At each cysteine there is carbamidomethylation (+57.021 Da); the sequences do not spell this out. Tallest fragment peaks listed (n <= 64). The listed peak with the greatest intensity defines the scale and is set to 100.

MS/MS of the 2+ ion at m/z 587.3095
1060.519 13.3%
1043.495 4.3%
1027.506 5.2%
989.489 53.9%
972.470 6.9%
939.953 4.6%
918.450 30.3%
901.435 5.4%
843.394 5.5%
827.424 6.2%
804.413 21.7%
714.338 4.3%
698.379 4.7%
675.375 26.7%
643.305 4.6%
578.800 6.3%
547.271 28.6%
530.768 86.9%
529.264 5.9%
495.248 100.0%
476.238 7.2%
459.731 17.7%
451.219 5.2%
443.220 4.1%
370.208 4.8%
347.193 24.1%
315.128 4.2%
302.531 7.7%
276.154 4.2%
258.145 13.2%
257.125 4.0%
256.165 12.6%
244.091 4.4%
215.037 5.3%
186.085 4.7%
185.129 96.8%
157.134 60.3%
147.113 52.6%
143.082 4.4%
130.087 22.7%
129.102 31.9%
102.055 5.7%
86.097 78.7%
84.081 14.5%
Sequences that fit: {"LAANEKAEAEK": 0.99}
Modified residues: none | Calculated mass: 1172.6037 Da | Bonds covered: 9 of 10 | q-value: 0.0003 | Residues whose order the peaks leave open: E5-K6
Assigned peaks:
ion	m/z
K-NH3 immonium	84.081
L/I immonium	86.097
E immonium	102.055
y1-H2O	129.102
y1-NH3	130.087
internal-AA	143.082
y1	147.113
a2	157.134
b2	185.129
internal-NE	244.091
b3	256.165
internal-AAN	257.125
y2-H2O	258.145
y2	276.154
internal-ANE	315.128
y3	347.193
b4	370.208
y8-NH3^2+	451.219
y8^2+	459.731
y4	476.238
y9^2+	495.248
y5-H2O	529.264
y10^2+	530.768
y5	547.271
parent-NH3^2+	578.800
b7	698.379
y7	804.413
b8	827.424
y8-NH3	901.435
y8	918.450
y9-NH3	972.470
y9	989.489
b10	1027.506
y10-NH3	1043.495
y10	1060.519

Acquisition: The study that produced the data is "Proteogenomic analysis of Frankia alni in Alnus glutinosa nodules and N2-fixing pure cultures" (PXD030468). The sample: organism: Frankia alni; strain: ACN14a. Peptides were produced with trypsin as the protease. Instrument = Q Exactive HF.